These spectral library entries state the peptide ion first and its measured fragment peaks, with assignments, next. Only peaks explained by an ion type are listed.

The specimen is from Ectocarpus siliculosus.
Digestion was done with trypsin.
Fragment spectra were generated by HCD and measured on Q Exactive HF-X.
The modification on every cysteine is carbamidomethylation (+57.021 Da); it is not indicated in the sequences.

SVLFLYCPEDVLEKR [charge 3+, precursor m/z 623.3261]
133.043	10	imm. C(cam)
136.076	34	imm. Y
159.113	87	a2
175.119	12	y1
187.108	53	b2
233.165	40	internal LF-CO
249.160	10	internal LY-CO
261.160	44	internal LF
277.155	7	internal LY
300.192	19	b3
303.214	12	y2
324.102	14	internal YC
374.245	9	internal LFL
432.258	6	y3
437.185	9	internal LYC
493.270	22	y8^2
545.342	7	y4
564.283	5	y9-H2O^2
564.776	8	y9-NH3^2
573.286	34	y9^2
644.410	11	y5
654.817	15	y10^2
711.355	16	y11^2
759.437	10	y6
784.892	10	y12^2
785.394	12	y12^2+i
841.438	5	y13^2
985.532	100	y8
1145.562	26	y9
1308.628	16	y10
Conf.: firm, 99%